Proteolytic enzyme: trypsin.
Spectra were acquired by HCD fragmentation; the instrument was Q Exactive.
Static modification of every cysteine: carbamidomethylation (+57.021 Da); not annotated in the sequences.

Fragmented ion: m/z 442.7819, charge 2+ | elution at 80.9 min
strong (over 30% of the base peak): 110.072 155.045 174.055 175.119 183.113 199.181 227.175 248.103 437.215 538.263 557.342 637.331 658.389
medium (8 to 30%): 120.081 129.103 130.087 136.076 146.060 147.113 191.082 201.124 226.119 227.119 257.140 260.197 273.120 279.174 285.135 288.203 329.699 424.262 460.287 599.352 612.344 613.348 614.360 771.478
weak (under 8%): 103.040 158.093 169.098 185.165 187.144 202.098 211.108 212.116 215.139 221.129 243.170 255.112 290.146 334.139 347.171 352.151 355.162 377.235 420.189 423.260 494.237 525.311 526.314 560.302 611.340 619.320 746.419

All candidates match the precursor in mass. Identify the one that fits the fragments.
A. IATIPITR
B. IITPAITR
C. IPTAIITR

B - IITPAITR. A count of matched b and y ions gives 2 for A, 8 for B and 2 for C.

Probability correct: 0.98
Explained peaks: y1-17 = 158.093; y1 = 175.119; a2 = 199.181; b2 = 227.175; y5(2+) = 279.174; y6(2+) = 329.699; y7-18(2+) = 377.235; y4 = 460.287; y5 = 557.342; y6 = 658.389; y7 = 771.478